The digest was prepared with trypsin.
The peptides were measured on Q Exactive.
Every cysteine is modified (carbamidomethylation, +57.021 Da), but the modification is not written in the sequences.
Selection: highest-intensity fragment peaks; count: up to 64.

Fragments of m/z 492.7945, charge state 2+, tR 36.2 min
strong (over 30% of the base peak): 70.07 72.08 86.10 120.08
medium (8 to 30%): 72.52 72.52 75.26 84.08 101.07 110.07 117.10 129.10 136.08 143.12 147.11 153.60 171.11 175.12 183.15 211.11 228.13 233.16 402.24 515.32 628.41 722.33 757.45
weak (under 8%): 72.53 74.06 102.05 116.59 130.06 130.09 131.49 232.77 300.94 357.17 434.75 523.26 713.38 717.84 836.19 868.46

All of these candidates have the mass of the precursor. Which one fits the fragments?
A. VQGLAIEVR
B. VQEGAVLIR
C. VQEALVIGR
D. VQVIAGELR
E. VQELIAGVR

E
b and y ions matched in the spectrum: 3 for A, 5 for B, 5 for C, 3 for D and 7 for E.

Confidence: 0.99
Explained peaks: 72.08 [immonium V] | 86.10 [immonium L/I] | 757.45 [y(7)] | 175.12 [y(1)] | 228.13 [b(2)] | 402.24 [y(4)] | 628.41 [y(6)] | 515.32 [y(5)] | 101.07 [immonium Q] | 211.11 [b(2)-NH3] | 357.17 [b(3)] | 102.05 [immonium E]